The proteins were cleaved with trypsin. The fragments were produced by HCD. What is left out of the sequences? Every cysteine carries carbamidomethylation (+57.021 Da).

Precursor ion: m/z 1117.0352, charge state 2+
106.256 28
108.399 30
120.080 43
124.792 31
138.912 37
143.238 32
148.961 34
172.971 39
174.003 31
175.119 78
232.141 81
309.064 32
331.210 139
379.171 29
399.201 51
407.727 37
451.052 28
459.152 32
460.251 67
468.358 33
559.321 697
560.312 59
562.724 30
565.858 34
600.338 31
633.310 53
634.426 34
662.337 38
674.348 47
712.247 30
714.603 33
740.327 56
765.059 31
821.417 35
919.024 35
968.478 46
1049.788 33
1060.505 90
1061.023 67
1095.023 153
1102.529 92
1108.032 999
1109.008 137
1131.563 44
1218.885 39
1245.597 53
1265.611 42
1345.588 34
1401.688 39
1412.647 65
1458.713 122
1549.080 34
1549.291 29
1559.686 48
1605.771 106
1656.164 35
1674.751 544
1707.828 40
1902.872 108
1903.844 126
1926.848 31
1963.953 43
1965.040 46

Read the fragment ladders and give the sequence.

The precursor sits at m/z 1117.0352 with charge 2+, so the neutral mass is 2232.056 Da.

y ladder from the C-terminus, baseline water + proton = 19.018:
y1 175.119: +156.101 = R
y2 232.141: +57.022 = G
y3 331.210: +99.069 = V
y4 460.251: +129.041 = E
y5 559.321: +99.070 = V
y6 674.348: +115.027 = D
y7 821.417: +147.069 = F
y8 968.478: +147.061 = F
y10 1245.597: +277.119 = possibly N + Y (order not shown)
y ion 1401.688: +156.091 = possibly R, or G + V (order not shown)
y ion 1458.713: +57.025 = G
y ion 1605.771: +147.058 = F
Remainder from the last y ion to MH+: 627.29 = an open gap

b-ion ladder, read starting at the N-terminus, from a single proton (1.007):
b ion 399.201: +398.194 = an open gap
b ion 1102.529: +703.328 = an open gap
b ion 1265.611: +163.082 = Y
b ion 1902.872: +637.261 = an open gap
Last b ion to MH+ minus water: 312.18 = an open gap

Given the precursor mass, the b ion at 399.201 and the y ion at 1605.771 break bonds that are 229.10 apart: possibly Q + T (order not shown)
Given the precursor mass, the b ion at 1102.529 and the y ion at 1245.597 break bonds that are 114.06 apart: N

Putting the steps together: (398.194 Da)(229.10 Da)FG(156.091 Da)NYFFDVEVGR. This is not a full sequence.

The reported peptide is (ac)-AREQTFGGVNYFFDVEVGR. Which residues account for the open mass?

The gap of 398.194 is (ac)-ARE, calculated 398.191.
The gap of 229.10 is QT, calculated 229.106.
The gap of 156.091 is GV, calculated 156.090.
Whole peptide: calculated 2232.060 Da, measured 2232.056.

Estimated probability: 99%
Interpreted peaks:
mz,ion
120.080,imm(F)
175.119,y1
232.141,y2
331.210,y3
399.201,b3
460.251,y4
559.321,y5
633.310,b11²⁺
674.348,y6
821.417,y7
968.478,y8
1060.505,y18²⁺
1102.529,b10
1108.032,precursor-H2O²⁺
1131.563,y9
1245.597,y10
1265.611,b11
1401.688,y12
1412.647,b12
1458.713,y13
1605.771,y14
1674.751,b14
1902.872,b16
1963.953,y17